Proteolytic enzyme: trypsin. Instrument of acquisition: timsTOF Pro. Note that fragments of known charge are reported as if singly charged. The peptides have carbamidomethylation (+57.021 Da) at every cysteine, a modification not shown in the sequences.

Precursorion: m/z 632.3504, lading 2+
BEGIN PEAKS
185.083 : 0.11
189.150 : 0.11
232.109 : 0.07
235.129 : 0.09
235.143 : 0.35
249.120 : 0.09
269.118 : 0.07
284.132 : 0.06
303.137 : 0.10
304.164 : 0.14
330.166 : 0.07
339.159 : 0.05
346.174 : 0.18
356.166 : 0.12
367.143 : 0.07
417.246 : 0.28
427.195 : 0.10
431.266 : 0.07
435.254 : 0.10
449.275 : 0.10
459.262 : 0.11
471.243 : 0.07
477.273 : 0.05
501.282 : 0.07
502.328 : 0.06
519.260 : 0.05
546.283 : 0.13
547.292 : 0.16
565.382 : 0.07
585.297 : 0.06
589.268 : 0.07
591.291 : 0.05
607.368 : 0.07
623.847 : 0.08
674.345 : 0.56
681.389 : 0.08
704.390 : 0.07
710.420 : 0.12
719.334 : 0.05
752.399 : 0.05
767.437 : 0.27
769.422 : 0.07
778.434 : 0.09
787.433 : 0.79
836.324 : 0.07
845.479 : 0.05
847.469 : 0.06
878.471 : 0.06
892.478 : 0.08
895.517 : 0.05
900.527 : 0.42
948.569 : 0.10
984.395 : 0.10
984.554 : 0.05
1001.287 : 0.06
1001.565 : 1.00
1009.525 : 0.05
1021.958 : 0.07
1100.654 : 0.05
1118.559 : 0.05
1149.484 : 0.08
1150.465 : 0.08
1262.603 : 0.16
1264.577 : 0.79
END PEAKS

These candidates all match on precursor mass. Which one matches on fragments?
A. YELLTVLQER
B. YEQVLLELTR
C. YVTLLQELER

C fits best.

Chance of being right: 99%
Identified fragments: 304.164 [y2], 417.246 [y3], 546.283 [y4], 674.345 [y5], 787.433 [y6], 900.527 [y7], 1001.565 [y8], 501.282 [y8²⁺], 477.273 [b4], 847.469 [b7], 769.422 [y6-H2O], 984.554 [y8-NH3], 346.174 [b3-H2O], 459.262 [b4-H2O], 235.143 [a2], 449.275 [a4], 623.847 [prec-NH3²⁺]